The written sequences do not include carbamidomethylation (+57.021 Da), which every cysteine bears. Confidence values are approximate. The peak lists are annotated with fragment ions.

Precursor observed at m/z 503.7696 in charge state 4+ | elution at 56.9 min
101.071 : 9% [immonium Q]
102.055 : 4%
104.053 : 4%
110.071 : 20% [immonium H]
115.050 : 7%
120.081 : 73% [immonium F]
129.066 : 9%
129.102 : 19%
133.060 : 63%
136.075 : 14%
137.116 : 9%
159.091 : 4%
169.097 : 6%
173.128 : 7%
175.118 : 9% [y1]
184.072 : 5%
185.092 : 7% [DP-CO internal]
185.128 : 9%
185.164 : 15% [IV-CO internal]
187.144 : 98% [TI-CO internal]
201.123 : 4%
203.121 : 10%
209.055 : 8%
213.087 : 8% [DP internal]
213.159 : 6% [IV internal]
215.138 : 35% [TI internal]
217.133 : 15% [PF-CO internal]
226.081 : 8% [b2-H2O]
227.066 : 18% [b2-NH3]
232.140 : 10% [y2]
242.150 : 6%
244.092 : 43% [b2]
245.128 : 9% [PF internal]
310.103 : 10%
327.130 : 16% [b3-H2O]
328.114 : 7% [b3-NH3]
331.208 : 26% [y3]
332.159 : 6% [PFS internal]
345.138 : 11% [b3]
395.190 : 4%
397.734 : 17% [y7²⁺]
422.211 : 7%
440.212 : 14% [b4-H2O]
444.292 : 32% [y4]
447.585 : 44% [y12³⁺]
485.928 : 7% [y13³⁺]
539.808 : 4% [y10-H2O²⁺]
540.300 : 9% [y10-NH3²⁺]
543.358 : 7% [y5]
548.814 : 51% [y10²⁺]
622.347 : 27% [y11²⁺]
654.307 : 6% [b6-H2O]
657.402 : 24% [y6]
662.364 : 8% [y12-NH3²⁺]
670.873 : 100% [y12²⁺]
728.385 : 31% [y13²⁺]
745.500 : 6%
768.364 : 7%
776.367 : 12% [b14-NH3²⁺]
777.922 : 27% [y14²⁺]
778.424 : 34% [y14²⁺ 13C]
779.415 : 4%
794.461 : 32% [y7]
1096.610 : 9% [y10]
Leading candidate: DQTIVDPFSSKHNVIVGR 0.99
Elemental formula: C88H142N26O28
Monoisotopic mass: 2011.0487 Da
Precursor mass error: +0.3 ppm
Share of listed intensity explained: 81%
Source protein: Structural maintenance of chromosomes protein 3 (SMC3, Q9UQE7)
Position in protein: 16-33
Order not fixed by the main ion series: D1-Q2, S9-K11

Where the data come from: The material is from Homo sapiens. Conditions of this sample: extract: whole proteome; method: triplex SILAC (light/medium/heavy), basic reversed-phase fractionation, Q Exactive; silac mix: light lenalidomide 1 uM, medium lenalidomide 10 uM, heavy DMSO; fraction: 09. The enzyme used for digestion was trypsin. Tandem mass spectra were obtained by HCD.